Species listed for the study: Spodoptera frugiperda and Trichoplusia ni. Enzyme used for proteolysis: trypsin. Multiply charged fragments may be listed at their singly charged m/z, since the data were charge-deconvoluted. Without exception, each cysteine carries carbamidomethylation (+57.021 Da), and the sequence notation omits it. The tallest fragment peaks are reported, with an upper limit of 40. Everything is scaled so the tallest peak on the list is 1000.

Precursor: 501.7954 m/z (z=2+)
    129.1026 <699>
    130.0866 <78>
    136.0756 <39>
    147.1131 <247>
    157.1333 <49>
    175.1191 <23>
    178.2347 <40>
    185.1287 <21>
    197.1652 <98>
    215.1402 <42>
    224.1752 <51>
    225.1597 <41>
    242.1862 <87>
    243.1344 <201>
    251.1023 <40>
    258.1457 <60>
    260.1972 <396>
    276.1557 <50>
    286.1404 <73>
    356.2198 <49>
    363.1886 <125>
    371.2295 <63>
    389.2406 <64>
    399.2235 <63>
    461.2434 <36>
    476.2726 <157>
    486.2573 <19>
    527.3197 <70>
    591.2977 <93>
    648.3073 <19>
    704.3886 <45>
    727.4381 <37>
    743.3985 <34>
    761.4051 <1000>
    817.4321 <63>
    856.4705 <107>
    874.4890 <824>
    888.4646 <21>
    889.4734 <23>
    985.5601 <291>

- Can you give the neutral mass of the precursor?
  From (m/z − 1.00728) × 2 we get 1001.576 Da.

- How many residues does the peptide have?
  It has 9 residues.

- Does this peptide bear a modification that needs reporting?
  No, none to report.

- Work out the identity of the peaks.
  129.1026 y_1-H2O+
130.0866 y_1-NH3+
147.1131 y_1+
224.1752 b_2-H2O+
225.1597 b_2-NH3+
242.1862 b_2+
258.1457 y_2-H2O+
276.1557 y_2+
286.1404 GLD internal
363.1886 y_3+
399.2235 LGLD internal
476.2726 y_4+
527.3197 b_5+
591.2977 y_5+
704.3886 y_6+
727.4381 b_7+
743.3985 y_7-H2O+
761.4051 y_7+
856.4705 b_8+
874.4890 y_8+

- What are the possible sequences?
  KLGLDLSEK
Conf.: 99%

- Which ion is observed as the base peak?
  The peak at m/z 761.4051 is y_7+: the last 7 residues (GLDLSEK), charge 1+.